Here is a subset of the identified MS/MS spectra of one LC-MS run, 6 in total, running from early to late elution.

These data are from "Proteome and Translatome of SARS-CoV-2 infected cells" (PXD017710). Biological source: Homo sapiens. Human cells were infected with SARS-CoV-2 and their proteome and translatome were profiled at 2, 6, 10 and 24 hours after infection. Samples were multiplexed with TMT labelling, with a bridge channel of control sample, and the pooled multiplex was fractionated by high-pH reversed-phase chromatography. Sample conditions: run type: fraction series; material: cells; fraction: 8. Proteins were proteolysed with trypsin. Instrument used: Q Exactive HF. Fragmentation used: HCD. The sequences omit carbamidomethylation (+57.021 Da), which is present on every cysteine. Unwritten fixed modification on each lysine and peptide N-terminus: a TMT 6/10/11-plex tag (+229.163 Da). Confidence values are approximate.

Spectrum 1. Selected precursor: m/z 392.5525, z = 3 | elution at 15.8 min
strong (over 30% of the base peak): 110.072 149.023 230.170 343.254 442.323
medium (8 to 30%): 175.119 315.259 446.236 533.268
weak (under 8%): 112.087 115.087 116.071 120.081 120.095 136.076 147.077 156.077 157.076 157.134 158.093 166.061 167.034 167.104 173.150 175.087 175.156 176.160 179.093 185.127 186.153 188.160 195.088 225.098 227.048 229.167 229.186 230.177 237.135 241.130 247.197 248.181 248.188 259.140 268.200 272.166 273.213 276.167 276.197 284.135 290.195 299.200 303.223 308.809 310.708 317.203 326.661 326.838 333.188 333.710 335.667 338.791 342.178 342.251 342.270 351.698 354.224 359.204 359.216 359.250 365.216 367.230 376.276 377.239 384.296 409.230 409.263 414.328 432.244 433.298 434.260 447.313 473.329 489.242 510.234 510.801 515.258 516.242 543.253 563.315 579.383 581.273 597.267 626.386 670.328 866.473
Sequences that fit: {"IVHSSM[Oxidation]TR": "firm"}
Organism: Homo sapiens
Fragment annotation:
m/z 110.072: Imm-H
m/z 112.087: Imm-R-NH3
m/z 158.093: y1-NH3
m/z 175.119: y1
m/z 225.098: internal HS
m/z 230.170: whole tag
m/z 237.135: internal VH
m/z 259.140: y2-NH3
m/z 276.167: y2
m/z 290.195: b3 2+
m/z 315.259: a1
m/z 333.710: b4 2+
m/z 343.254: b1
m/z 359.204: y3-CH4SO
m/z 414.328: a2
m/z 442.323: b2
m/z 446.236: y4-CH4SO
m/z 510.234: y4
m/z 533.268: y5-CH4SO
m/z 579.383: b3
m/z 597.267: y5
m/z 670.328: y6-CH4SO

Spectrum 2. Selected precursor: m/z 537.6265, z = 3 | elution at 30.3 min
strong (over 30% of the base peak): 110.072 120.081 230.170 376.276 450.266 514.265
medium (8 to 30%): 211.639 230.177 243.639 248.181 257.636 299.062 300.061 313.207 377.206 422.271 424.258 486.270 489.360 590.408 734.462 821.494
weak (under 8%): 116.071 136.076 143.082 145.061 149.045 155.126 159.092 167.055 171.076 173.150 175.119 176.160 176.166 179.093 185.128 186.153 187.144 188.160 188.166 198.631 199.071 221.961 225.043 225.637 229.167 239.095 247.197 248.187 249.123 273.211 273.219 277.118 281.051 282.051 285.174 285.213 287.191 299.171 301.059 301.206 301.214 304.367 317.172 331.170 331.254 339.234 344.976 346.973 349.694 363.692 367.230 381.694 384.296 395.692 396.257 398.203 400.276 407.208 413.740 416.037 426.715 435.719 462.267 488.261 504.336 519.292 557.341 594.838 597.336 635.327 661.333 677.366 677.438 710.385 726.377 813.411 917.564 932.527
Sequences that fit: {"M[Oxidation]HFESGSTLK": "firm"}
Organism: Homo sapiens
Fragment annotation:
m/z 110.072: Imm-H
m/z 120.081: Imm-F
m/z 145.061: internal SG
m/z 230.170: whole tag
m/z 249.123: internal FE-CO
m/z 257.636: b2 2+
m/z 277.118: internal FE
m/z 287.191: y3-NH3 2+
m/z 331.170: b3 2+
m/z 376.276: y1
m/z 377.206: b1
m/z 395.692: b4 2+
m/z 450.266: b2-CH4SO
m/z 486.270: a2
m/z 489.360: y2
m/z 514.265: b2
m/z 590.408: y3
m/z 597.336: b3-CH4SO
m/z 661.333: b3
m/z 677.438: y4
m/z 726.377: b4-CH4SO
m/z 734.462: y5
m/z 813.411: b5-CH4SO
m/z 821.494: y6
m/z 932.527: y7-H2O

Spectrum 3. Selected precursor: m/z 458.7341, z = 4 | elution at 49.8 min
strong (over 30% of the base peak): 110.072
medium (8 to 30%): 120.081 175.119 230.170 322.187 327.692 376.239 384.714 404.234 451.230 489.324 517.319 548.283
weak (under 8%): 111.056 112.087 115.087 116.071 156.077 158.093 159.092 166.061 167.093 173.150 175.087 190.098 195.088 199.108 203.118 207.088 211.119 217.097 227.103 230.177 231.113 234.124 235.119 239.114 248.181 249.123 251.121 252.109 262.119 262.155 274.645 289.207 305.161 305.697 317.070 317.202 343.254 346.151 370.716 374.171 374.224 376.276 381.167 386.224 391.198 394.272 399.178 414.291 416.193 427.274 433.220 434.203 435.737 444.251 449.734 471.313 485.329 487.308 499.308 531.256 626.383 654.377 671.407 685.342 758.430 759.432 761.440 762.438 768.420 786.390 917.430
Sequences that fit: {"SSIHNFMTHPEFR": "firm"}
Organism: Homo sapiens
Fragment annotation:
m/z 110.072: Imm-H
m/z 112.087: Imm-R-NH3
m/z 120.081: Imm-F
m/z 158.093: y1-NH3
m/z 175.119: y1
m/z 199.108: internal PE-CO
m/z 211.119: internal TH-CO
m/z 227.103: internal PE
m/z 230.170: whole tag
m/z 234.124: internal NF-CO
m/z 235.119: internal HP
m/z 239.114: internal TH
m/z 252.109: internal HN
m/z 262.119: internal NF
m/z 274.645: y4 2+
m/z 289.207: a1
m/z 305.161: y2-NH3
m/z 317.202: b1
m/z 322.187: y2
m/z 327.692: b4 2+
m/z 374.171: internal PEF
m/z 376.239: a2
m/z 384.714: b5 2+
m/z 386.224: b2-H2O
m/z 399.178: internal HNF
m/z 404.234: b2
m/z 433.220: y3-H2O
m/z 434.203: y3-NH3
m/z 449.734: b6-NH3 2+
m/z 451.230: y3
m/z 489.324: a3
m/z 499.308: b3-H2O
m/z 517.319: b3
m/z 531.256: y4-NH3
m/z 548.283: y4
m/z 626.383: a4
m/z 654.377: b4
m/z 685.342: y5
m/z 768.420: b5
m/z 786.390: y6
m/z 917.430: y7

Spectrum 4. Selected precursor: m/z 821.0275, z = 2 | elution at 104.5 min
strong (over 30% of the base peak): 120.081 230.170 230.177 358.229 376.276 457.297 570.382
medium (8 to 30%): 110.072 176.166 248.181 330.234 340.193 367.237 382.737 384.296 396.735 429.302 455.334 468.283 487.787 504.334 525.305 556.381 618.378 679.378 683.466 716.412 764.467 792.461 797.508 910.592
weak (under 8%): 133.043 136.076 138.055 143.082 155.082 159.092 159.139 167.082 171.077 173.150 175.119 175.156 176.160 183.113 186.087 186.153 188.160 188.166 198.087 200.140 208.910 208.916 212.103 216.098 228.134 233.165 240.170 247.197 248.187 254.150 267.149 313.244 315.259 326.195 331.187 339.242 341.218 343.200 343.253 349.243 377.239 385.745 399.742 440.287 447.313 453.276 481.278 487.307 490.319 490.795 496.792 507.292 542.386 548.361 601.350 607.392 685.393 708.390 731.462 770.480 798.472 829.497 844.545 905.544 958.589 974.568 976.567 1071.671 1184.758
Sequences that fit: {"QVIINLINQK": "firm"}
Organism: Homo sapiens
Fragment annotation:
m/z 230.170: whole tag
m/z 330.234: a1
m/z 341.218: internal IIN
m/z 358.229: b1
m/z 376.276: y1
m/z 429.302: a2
m/z 440.287: internal VIIN
m/z 457.297: b2
m/z 487.307: y2-NH3
m/z 504.334: y2
m/z 542.386: a3
m/z 570.382: b3
m/z 601.350: y3-NH3
m/z 618.378: y3
m/z 683.466: b4
m/z 731.462: y4
m/z 797.508: b5
m/z 844.545: y5
m/z 910.592: b6
m/z 958.589: y6
m/z 1071.671: y7
m/z 1184.758: y8

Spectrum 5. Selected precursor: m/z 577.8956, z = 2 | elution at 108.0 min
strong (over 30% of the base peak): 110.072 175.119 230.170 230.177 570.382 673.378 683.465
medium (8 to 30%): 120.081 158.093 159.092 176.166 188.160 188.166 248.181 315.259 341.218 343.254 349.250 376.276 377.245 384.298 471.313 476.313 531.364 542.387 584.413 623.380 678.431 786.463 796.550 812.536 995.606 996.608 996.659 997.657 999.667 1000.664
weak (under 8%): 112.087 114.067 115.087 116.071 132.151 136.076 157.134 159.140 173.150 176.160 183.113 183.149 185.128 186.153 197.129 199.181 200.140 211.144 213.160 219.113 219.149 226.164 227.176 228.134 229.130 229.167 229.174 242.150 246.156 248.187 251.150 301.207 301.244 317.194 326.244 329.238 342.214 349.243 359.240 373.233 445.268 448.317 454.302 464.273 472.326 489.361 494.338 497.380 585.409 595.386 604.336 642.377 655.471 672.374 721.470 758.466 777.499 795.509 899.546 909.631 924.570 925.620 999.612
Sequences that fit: {"LQVLLLAR": "firm"}
Organism: Homo sapiens
Fragment annotation:
m/z 112.087: Imm-R-NH3
m/z 158.093: y1-NH3
m/z 175.119: y1
m/z 229.130: y2-NH3
m/z 230.170: whole tag
m/z 246.156: y2
m/z 315.259: a1
m/z 326.244: internal VLL
m/z 341.218: internal QVL
m/z 342.214: y3-NH3
m/z 343.254: b1
m/z 359.240: y3
m/z 454.302: internal QVLL
m/z 471.313: b2
m/z 472.326: y4
m/z 542.387: a3
m/z 570.382: b3
m/z 585.409: y5
m/z 655.471: a4
m/z 683.465: b4
m/z 795.509: y7-NH3
m/z 796.550: b5
m/z 812.536: y7
m/z 909.631: b6

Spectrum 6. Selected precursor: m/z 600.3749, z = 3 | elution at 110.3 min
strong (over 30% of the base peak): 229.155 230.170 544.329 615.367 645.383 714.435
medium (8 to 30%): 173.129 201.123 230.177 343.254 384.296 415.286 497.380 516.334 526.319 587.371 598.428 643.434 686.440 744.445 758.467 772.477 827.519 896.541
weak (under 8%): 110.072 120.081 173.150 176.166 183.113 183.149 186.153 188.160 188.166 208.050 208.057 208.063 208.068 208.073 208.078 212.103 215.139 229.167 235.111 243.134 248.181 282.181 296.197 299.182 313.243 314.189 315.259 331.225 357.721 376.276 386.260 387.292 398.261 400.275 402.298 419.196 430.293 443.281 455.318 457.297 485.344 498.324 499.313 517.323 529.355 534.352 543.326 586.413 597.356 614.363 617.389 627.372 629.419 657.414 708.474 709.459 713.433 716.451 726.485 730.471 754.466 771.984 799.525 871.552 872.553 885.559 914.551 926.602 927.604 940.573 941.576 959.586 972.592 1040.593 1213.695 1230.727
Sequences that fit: {"LGGSAVISLEGKPL": "firm"}
Organism: Homo sapiens
Fragment annotation:
m/z 173.129: internal IS-CO
m/z 183.113: internal IS-H2O
m/z 201.123: internal IS
m/z 215.139: internal LE-CO
m/z 229.155: y2
m/z 230.170: whole tag
m/z 243.134: internal LE
m/z 315.259: a1
m/z 343.254: b1
m/z 387.292: internal GK-CO
m/z 400.275: b2
m/z 415.286: internal GK
m/z 443.281: y6 2+
m/z 455.318: internal KP
m/z 457.297: b3
m/z 516.334: a4
m/z 526.319: b4-H2O
m/z 544.329: b4
m/z 586.413: y3
m/z 587.371: a5
m/z 597.356: b5-H2O
m/z 615.367: b5
m/z 643.434: y4
m/z 657.414: internal LEGK
m/z 686.440: a6
m/z 714.435: b6
m/z 754.466: y5-H2O
m/z 772.477: y5
m/z 799.525: a7
m/z 827.519: b7
m/z 885.559: y6
m/z 896.541: b8-H2O
m/z 914.551: b8
m/z 972.592: y7
m/z 1213.695: b11